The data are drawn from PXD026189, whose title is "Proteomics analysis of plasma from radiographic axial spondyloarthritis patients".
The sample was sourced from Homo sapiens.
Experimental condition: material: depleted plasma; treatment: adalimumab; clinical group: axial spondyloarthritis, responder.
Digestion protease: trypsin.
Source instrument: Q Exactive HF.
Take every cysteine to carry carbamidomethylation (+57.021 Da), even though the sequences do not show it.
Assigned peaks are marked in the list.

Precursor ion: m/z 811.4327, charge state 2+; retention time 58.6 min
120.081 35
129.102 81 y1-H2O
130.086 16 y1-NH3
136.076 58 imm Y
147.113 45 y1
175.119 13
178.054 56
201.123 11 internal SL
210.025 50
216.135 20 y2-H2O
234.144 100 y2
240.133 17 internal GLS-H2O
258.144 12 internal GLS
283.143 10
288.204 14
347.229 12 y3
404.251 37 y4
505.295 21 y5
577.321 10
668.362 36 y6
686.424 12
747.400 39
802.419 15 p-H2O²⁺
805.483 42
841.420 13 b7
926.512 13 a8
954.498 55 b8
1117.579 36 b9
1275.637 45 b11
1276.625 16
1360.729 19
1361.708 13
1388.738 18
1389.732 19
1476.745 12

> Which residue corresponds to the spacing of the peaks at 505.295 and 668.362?
Peak-to-peak difference 163.067; matches tyrosine (Y), residue mass 163.063.

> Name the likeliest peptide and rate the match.
GRYSLTYIYTGLSK
Assignment confidence: high

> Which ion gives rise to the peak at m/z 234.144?
The m/z 234.144 peak is y2, meaning the last 2 residues (SK), charge 1+.

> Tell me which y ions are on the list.
y1, y2, y3, y4, y5 and y6.